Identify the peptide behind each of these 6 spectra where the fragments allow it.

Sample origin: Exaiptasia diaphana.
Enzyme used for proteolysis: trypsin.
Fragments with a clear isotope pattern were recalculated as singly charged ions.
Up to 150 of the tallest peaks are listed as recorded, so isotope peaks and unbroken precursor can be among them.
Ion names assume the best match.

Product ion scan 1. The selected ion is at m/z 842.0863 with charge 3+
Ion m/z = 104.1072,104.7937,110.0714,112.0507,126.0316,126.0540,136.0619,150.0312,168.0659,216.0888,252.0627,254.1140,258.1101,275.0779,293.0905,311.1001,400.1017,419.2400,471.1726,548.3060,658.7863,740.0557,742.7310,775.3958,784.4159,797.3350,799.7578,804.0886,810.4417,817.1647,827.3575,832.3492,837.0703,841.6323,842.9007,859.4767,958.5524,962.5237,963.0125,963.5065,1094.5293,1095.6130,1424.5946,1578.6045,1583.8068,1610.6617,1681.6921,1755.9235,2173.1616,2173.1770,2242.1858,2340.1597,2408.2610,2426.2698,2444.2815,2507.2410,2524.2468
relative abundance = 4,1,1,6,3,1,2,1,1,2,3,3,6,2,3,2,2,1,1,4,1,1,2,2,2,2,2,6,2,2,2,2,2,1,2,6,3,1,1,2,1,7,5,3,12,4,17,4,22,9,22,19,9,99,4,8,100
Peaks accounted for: [(419.2400, "y3+"), (859.4767, "y7+"), (958.5524, "y8+"), (1095.6130, "y9+"), (548.3060, "y9++"), (2173.1616, "y19+"), (2340.1597, "y20+"), (658.7863, "b12++"), (810.4417, "y14-H2O++"), (2242.1858, "y20-H3PO4+"), (254.1140, "b3-H3PO4+"), (2524.2468, "precursor+"), (110.0714, "H immonium")]
Interpretation: SPS(+79.97)PARNPESVNIHVNNLVRPF - 45% / S(+79.97)PSPARNPESVNIHVNNLVRPF - 35% / SPSPARNPES(+79.97)VNIHVNNLVRPF - 5%
Too few site-determining ions to place the modification firmly.
Observed mass: 2523.237 Da

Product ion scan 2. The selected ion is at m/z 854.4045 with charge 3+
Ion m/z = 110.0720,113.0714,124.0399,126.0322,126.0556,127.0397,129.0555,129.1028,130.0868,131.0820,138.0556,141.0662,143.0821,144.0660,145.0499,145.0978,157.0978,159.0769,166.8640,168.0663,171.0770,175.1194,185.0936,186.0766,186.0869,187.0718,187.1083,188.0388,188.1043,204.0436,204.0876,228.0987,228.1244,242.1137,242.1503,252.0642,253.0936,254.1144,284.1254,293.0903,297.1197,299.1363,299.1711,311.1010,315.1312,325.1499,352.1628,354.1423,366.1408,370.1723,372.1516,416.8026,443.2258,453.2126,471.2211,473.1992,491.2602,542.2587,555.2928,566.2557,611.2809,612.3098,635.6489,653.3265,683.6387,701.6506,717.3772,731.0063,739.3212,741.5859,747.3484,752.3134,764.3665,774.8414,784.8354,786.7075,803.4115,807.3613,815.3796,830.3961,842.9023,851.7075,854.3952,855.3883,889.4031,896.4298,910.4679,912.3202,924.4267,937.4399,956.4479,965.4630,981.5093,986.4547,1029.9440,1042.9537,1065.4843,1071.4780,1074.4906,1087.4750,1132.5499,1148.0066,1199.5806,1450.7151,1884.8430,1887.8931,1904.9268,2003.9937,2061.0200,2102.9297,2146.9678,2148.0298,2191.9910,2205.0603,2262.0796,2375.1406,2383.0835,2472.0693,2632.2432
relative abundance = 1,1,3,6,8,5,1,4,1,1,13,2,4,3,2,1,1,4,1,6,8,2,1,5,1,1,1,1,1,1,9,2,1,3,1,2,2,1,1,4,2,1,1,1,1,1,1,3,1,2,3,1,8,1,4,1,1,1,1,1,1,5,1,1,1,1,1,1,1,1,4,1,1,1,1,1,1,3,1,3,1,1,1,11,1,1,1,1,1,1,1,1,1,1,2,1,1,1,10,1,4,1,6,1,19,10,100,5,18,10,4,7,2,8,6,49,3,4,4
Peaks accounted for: [(175.1194, "y1+"), (555.2928, "y5+"), (612.3098, "y6+"), (910.4679, "y9+"), (981.5093, "y10+"), (491.2602, "y10++"), (803.4115, "y16++"), (1904.9268, "y19+"), (2003.9937, "y20+"), (2061.0200, "y21+"), (2148.0298, "y22+"), (2205.0603, "y23+"), (2262.0796, "y24+"), (2375.1406, "y25+"), (187.0718, "b2+"), (1887.8931, "y19-NH3+"), (2102.9297, "b23-NH3+"), (159.0769, "a2+"), (129.1028, "internal-GV-CO"), (143.0821, "internal-P(+15.99)G-CO"), (157.0978, "internal-GV"), (171.0770, "internal-P(+15.99)G"), (186.0869, "internal-QG"), (228.0987, "internal-P(+15.99)GG"), (242.1137, "internal-AGP(+15.99)"), (242.1503, "internal-P(+15.99)K"), (284.1254, "internal-GP(+15.99)P(+15.99)"), (297.1197, "internal-QGE-H2O"), (299.1711, "internal-GP(+15.99)K"), (315.1312, "internal-QGE"), (372.1516, "internal-P(+15.99)GGSG"), (471.2211, "internal-P(+15.99)GGSGV")]
Interpretation: GEP(+15.99)GGSGVP(+15.99)GERGPQGEAGP(+15.99)KGP(+15.99)P(+15.99)GPR - 10% / GEP(+15.99)GGSGVP(+15.99)GERGP(+15.99)QGEAGPKGP(+15.99)P(+15.99)GPR - 10% / GEP(+15.99)GGSGVP(+15.99)GERGPQGEAGP(+15.99)KGPP(+15.99)GP(+15.99)R - 10% / GEP(+15.99)GGSGVP(+15.99)GERGP(+15.99)QGEAGPKGPP(+15.99)GP(+15.99)R - 10%
Too few site-determining ions to place the modification firmly.
Observed mass: 2560.192 Da

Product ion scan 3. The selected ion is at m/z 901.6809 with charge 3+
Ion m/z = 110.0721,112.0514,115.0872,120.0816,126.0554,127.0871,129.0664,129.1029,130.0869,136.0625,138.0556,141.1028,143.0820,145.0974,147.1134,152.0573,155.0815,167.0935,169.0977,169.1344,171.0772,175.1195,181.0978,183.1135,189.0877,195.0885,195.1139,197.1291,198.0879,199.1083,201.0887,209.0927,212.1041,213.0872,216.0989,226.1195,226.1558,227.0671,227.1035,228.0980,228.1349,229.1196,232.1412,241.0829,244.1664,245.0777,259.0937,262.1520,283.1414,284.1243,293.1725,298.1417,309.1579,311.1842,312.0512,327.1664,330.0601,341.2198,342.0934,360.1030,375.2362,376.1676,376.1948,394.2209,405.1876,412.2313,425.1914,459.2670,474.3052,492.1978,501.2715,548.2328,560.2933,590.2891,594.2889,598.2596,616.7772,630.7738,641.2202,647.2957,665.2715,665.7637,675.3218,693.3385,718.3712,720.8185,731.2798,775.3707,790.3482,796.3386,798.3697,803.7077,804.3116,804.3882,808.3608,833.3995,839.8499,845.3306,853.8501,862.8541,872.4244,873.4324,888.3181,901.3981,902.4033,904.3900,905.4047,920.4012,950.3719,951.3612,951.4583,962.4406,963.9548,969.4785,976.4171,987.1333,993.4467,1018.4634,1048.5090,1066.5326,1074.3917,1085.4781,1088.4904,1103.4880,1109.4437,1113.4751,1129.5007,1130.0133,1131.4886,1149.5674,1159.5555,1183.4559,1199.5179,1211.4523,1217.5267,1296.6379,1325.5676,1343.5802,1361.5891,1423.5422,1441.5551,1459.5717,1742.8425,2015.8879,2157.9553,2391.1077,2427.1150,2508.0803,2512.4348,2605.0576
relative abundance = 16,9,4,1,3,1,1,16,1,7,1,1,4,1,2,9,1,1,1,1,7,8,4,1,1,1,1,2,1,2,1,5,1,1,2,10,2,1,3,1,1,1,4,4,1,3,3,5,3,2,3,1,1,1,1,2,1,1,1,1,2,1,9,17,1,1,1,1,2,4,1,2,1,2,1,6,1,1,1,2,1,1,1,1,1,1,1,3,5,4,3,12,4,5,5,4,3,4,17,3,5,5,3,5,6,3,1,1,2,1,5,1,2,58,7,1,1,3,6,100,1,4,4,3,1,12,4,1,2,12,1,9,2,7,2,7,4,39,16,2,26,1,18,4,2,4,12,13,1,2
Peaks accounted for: [(175.1195, "y1+"), (262.1520, "y2+"), (376.1948, "y3+"), (590.2891, "y5+"), (775.3707, "y7+"), (872.4244, "y8+"), (969.4785, "y9+"), (1066.5326, "y10+"), (155.0815, "b2+"), (311.1842, "b3+"), (492.1978, "b4+"), (951.4583, "y9-H2O+"), (1149.5674, "y11-H3PO4+"), (1296.6379, "y12-H3PO4+"), (293.1725, "b3-H2O+"), (394.2209, "b4-H3PO4+"), (1074.3917, "b10-H3PO4+"), (1211.4523, "b11-H3PO4+"), (127.0871, "a2+"), (283.1414, "internal-PGQ"), (342.0934, "internal-DDE-H2O"), (360.1030, "internal-DDE"), (594.2889, "internal-PPGQVD"), (110.0721, "H immonium"), (120.0816, "F immonium")]
Interpretation: GPRT(+79.97)PS(+79.97)DDEGHFT(+79.97)PPPGQVDNSR - 70%
Observed mass: 2702.021 Da

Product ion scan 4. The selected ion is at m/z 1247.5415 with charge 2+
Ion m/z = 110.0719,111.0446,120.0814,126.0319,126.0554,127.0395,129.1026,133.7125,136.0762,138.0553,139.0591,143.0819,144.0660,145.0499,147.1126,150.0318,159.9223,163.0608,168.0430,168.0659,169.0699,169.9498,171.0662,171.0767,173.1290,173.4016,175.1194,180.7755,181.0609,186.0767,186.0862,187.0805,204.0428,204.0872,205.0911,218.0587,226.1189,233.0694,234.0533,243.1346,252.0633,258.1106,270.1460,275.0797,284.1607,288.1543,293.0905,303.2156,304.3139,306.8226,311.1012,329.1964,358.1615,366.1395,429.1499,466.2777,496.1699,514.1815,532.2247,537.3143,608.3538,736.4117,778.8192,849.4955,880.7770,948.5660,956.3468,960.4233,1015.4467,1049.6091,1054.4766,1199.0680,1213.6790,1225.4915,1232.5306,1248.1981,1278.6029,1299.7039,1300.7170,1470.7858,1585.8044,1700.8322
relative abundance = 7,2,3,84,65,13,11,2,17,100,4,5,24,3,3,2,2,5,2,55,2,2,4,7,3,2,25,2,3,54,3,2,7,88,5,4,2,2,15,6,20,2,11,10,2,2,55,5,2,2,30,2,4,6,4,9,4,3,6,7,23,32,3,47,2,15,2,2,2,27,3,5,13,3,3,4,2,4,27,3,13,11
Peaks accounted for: [(175.1194, "y1+"), (303.2156, "y2+"), (466.2777, "y3+"), (537.3143, "y4+"), (608.3538, "y5+"), (736.4117, "y6+"), (849.4955, "y7+"), (948.5660, "y8+"), (1049.6091, "y9+"), (1299.7039, "y11+"), (288.1543, "b3+"), (532.2247, "b5+"), (1585.8044, "y14-NH3+"), (1700.8322, "y15-NH3+"), (270.1460, "b3-H2O+"), (358.1615, "internal-IED"), (136.0762, "Y immonium"), (1300.7170, "y11+ isotope")]
Interpretation: SSIEDY(+79.97)DDSTSYTVLQAAYKR picked at isotope +2 - 40% / SSIEDYDDS(+79.97)TSYTVLQAAYKR picked at isotope +2 - 25% / SSIEDYDDST(+79.97)SYTVLQAAYKR picked at isotope +2 - 15%
Too few site-determining ions to place the modification firmly.
Observed mass: 2493.068 Da (M+2 peak)

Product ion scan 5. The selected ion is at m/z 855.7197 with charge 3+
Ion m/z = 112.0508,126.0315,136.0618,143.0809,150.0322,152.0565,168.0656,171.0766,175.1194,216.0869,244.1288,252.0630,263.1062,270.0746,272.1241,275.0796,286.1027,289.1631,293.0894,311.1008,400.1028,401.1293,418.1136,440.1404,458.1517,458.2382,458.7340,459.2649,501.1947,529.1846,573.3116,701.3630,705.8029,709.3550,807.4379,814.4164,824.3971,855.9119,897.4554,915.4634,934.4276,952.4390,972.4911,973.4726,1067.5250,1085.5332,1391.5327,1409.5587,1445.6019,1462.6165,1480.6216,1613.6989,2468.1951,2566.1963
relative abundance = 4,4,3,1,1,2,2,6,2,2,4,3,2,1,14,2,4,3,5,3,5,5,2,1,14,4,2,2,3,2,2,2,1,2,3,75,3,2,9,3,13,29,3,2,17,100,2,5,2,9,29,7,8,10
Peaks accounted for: [(175.1194, "y1+"), (289.1631, "y3+"), (459.2649, "y5+"), (573.3116, "y6+"), (701.3630, "y8+"), (814.4164, "y9+"), (915.4634, "y10+"), (458.2382, "y10++"), (972.4911, "y11+"), (1085.5332, "y12+"), (1613.6989, "y18+"), (171.0766, "b2+"), (272.1241, "b3+"), (709.3550, "b8+"), (952.4390, "b11+"), (1480.6216, "b17+"), (897.4554, "y10-H2O+"), (1067.5250, "y12-H2O+"), (934.4276, "b11-H2O+"), (1462.6165, "b17-H2O+"), (143.0809, "a2+"), (244.1288, "a3+"), (286.1027, "internal-P(+15.99)GD"), (401.1293, "internal-P(+15.99)GDD"), (458.1517, "internal-P(+15.99)GDDG")]
Interpretation: GP(+15.99)TGPP(+15.99)GLDGAP(+15.99)GDDGAP(+15.99)GTP(+15.99)GANGLGGR - 70%
Observed mass: 2564.137 Da

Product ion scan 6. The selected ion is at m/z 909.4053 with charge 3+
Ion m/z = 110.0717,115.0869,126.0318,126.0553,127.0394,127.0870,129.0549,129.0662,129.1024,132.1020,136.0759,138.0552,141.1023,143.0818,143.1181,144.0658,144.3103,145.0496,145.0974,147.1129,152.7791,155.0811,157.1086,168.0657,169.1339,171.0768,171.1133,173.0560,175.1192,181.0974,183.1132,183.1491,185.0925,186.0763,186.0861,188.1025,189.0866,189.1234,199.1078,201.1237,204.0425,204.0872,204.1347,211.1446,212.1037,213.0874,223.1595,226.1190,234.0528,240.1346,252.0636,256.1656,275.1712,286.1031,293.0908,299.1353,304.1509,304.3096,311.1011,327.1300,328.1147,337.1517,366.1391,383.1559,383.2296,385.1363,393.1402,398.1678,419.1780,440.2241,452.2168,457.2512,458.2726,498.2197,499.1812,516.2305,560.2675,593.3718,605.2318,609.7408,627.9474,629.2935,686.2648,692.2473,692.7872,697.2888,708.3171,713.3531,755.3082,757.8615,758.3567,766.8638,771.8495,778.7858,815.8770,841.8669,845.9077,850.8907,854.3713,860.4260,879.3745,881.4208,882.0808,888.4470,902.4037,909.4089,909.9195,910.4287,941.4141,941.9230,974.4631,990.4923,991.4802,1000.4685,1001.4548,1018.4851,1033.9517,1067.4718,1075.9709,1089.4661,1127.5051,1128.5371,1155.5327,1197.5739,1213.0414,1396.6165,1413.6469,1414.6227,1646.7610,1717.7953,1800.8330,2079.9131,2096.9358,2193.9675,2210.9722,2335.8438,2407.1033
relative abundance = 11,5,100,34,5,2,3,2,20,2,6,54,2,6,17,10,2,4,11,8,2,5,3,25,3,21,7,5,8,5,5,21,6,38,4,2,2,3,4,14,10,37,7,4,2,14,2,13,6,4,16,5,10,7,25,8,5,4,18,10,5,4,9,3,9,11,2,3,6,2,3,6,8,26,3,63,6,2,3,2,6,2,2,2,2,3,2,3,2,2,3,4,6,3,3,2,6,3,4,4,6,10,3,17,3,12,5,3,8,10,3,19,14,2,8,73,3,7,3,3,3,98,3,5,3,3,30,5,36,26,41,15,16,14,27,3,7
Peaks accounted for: [(132.1020, "y1+"), (189.1234, "y2+"), (304.1509, "y3+"), (419.1780, "y4+"), (516.2305, "y5+"), (881.4208, "b8+"), (1018.4851, "b9+"), (766.8638, "b14++"), (1646.7610, "b15+"), (1717.7953, "b16+"), (2096.9358, "b19+"), (2210.9722, "b20+"), (171.1133, "y2-H2O+"), (498.2197, "y5-H2O+"), (1000.4685, "b9-H2O+"), (1001.4548, "b9-NH3+"), (1413.6469, "b13-H2O+"), (757.8615, "b14-H2O++"), (758.3567, "b14-NH3++"), (850.8907, "b16-NH3++"), (1800.8330, "b17-H2O+"), (2079.9131, "b19-NH3+"), (2193.9675, "b20-NH3+"), (990.4923, "a9+"), (909.4089, "precursor+++"), (327.1300, "internal-DNP"), (328.1147, "internal-PDN(+0.98)"), (385.1363, "internal-PDN(+0.98)G"), (393.1402, "internal-YDN"), (110.0717, "H immonium"), (136.0759, "Y immonium")]
Interpretation: RPNVENGNHPTSQTNATYDNPDN(+0.98)GL - 90%
Monoisotopic mass: 2725.1964 Da
Bond coverage: 11 of 24
Observed mass: 2725.194 Da